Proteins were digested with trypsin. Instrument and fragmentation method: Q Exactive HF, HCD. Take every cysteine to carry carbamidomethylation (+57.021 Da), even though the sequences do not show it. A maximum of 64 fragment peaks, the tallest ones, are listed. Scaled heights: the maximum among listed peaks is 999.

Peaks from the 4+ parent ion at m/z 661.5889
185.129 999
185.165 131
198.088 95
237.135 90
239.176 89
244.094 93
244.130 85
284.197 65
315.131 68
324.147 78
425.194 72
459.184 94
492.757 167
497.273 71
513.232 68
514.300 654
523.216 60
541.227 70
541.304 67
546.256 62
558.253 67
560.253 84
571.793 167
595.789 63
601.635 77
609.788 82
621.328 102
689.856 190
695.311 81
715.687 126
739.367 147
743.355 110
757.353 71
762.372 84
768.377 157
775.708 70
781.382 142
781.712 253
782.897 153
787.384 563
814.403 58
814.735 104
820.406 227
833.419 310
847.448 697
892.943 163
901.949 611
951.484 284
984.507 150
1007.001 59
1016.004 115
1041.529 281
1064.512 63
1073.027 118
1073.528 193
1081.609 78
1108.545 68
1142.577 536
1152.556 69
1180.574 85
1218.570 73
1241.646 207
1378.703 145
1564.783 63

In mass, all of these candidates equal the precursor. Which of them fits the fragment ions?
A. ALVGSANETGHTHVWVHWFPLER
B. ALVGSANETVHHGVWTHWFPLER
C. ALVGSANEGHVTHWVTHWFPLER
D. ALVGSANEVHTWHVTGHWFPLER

Selected: D, ALVGSANEVHTWHVTGHWFPLER.

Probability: 0.99
Fragment assignments: 514.300 (y4), 847.448 (y6), 984.507 (y7), 492.757 (y7^2), 1041.529 (y8), 1142.577 (y9), 571.793 (y9^2), 1241.646 (y10), 621.328 (y10^2), 1378.703 (y11), 689.856 (y11^2), 1564.783 (y12), 782.897 (y12^2), 833.419 (y13^2), 901.949 (y14^2), 601.635 (y14^3), 951.484 (y15^2), 1016.004 (y16^2), 1073.027 (y17^2), 715.687 (y17^3), 1108.545 (y18^2), 739.367 (y18^3), 768.377 (y19^3), 1180.574 (y20^2), 787.384 (y20^3), 820.406 (y21^3), 185.129 (b2), 284.197 (b3), 497.273 (y4-17), 892.943 (y14-18^2), 1007.001 (y16-18^2), 1064.512 (y17-17^2), 237.135 (VH internal), 244.094 (NE internal), 244.130 (VGS internal), 315.131 (ANE internal), 324.147 (WH internal), 425.194 (HTW internal), 1073.528 (y17^2 13C)